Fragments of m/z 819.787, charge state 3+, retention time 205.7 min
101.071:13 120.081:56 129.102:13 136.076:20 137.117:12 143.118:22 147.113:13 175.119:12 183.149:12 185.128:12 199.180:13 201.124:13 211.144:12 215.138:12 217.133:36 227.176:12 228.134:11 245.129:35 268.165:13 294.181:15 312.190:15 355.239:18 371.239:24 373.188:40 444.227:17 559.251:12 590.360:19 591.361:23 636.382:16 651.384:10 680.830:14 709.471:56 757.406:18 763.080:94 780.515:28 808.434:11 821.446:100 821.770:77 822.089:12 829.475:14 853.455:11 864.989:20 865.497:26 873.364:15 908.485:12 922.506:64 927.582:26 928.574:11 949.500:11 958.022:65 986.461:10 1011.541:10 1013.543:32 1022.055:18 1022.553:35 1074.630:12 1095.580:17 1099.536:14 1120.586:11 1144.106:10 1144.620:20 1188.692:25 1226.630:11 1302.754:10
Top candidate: GLPFQAN(deam)AQDIINFFAPLKPVR - fairly high
Modifications: deamidation on N7
Monoisotopic mass: 2456.3216 Da
Bond coverage: 15 of 21
Neutral mass: 2456.339 Da
Residues the ladder does not order: G1-L2, Q9-I11, P17-K19, P20-V21
Peak identities: 175.119 -> y1, 371.239 -> y3, 709.471 -> y6, 355.239 -> y6(2+), 780.515 -> y7, 927.582 -> y8, 1074.630 -> y9, 1188.692 -> y10, 651.384 -> y11(2+), 829.475 -> y14(2+), 864.989 -> y15(2+), 922.506 -> y16(2+), 958.022 -> y17(2+), 1022.055 -> y18(2+), 1095.580 -> y19(2+), 1144.106 -> y20(2+), 763.080 -> y20(3+), 268.165 -> b3, 949.500 -> y17-17(2+), 1013.543 -> y18-17(2+), 143.118 -> a2, 373.188 -> internal-PFQ, 444.227 -> internal-PFQA, 559.251 -> internal-PFQAN(deam), 101.071 -> immonium Q, 120.081 -> immonium F, 865.497 -> y15(2+)+i, 1022.553 -> y18(2+)+i

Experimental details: The sample was taken from Homo sapiens. Experimental condition: material: prostate tissue, FFPE radical prostatectomy; extract: whole cell protein extract, FASP digest; method: super-SILAC spike-in, SAX fractionation, Q Exactive. Digest: trypsin. Fragmentation used: HCD.